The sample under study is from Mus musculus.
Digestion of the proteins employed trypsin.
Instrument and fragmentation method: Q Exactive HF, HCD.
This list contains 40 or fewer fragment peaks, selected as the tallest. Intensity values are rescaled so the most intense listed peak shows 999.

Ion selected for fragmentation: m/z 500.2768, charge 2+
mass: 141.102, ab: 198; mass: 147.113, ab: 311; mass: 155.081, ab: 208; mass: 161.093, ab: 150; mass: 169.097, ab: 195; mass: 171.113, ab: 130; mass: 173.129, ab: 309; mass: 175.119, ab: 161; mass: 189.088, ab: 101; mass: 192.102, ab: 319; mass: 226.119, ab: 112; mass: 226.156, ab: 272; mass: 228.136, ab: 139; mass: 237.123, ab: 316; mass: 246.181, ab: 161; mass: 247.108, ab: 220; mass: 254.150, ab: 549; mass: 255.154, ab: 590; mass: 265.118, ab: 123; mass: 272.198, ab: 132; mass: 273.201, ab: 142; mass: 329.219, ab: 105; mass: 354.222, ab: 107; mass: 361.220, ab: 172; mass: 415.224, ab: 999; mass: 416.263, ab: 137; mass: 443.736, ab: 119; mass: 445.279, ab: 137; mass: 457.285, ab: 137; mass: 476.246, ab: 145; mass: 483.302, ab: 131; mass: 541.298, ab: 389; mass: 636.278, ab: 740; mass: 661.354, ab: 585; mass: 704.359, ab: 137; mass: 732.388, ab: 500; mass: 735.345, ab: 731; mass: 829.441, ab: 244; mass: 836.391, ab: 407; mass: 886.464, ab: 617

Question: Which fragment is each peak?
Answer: [(147.113, "y1"), (171.113, "b2"), (226.119, "GPA internal"), (415.224, "y8++"), (443.736, "y9++"), (445.279, "y4"), (661.354, "y6"), (732.388, "y7"), (829.441, "y8"), (886.464, "y9")]

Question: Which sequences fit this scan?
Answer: IGPASQ(+0.98)GLQK
Est. probability: 95%

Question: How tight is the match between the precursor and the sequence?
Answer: The computed m/z is 500.2771; the error is therefore -0.6 ppm.

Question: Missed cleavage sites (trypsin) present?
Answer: No site was missed.

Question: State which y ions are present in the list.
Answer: y1, y4, y6, y7, y8 and y9.